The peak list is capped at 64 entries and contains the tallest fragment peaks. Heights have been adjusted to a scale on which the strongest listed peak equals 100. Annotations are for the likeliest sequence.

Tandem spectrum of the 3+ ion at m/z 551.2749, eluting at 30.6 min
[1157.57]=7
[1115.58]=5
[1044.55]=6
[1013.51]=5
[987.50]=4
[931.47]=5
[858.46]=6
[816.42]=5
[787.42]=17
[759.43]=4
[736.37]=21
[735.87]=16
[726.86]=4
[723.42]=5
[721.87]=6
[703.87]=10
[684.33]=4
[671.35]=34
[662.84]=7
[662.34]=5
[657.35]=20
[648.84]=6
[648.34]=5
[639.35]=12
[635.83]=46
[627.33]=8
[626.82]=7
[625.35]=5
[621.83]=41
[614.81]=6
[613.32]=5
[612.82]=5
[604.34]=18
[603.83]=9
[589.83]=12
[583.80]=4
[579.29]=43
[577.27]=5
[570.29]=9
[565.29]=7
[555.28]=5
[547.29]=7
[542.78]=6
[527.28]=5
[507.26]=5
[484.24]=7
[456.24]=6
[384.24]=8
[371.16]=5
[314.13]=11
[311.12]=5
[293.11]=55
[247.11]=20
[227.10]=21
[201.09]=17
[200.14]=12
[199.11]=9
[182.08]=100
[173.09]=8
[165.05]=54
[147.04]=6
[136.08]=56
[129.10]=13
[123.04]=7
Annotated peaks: 182.08 = y1 +Y, 311.12 = y2 +E, 384.24 = b3 +NLR, 787.42 = b7, 1013.51 = b9 +PE, 507.26 = b9++, 1157.57 = b11 +SG, 579.29 = b11++, 635.83 = b12++ +L, 671.35 = b13++ +A, 735.87 = b14++ +E, 293.11 = y2-H2O, 723.42 = b7-CH4SO, 570.29 = b11-H2O++, 626.82 = b12-H2O++, 662.34 = b13-H2O++, 662.84 = b13-NH3++, 726.86 = b14-H2O++, 200.14 = a2, 759.43 = a7, 173.09 = AE-CO internal, 199.11 = PE-CO internal, 201.09 = AE internal, 227.10 = PE internal, 314.13 = PES internal, 371.16 = PESG internal, 484.24 = PESGL internal, 555.28 = PESGLA internal, 136.08 = imm(Y), 627.33 = b12-H2O++ isotope, 736.37 = b14++ isotope
Proposed peptide: NLRKM(ox)GAPESGLAEY
Certainty: 99%
Next best: none close
Modified residues: oxidation on M5; Error: -0.4 ppm; Backbone bonds with an ion: 7 of 14; From protein: Ferritin heavy chain (FTH1, P02794); Measured neutral mass: 1650.803 Da; Specificity: one end was not made by the enzyme; Stretches of unproven order: N1-R3, K4-A7, P8-E9, S10-G11

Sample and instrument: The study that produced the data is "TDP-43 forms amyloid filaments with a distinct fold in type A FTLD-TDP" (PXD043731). The sample was taken from Homo sapiens. Proteins were cut into peptides with chymotrypsin. Instrument: Orbitrap Eclipse; fragmentation: HCD.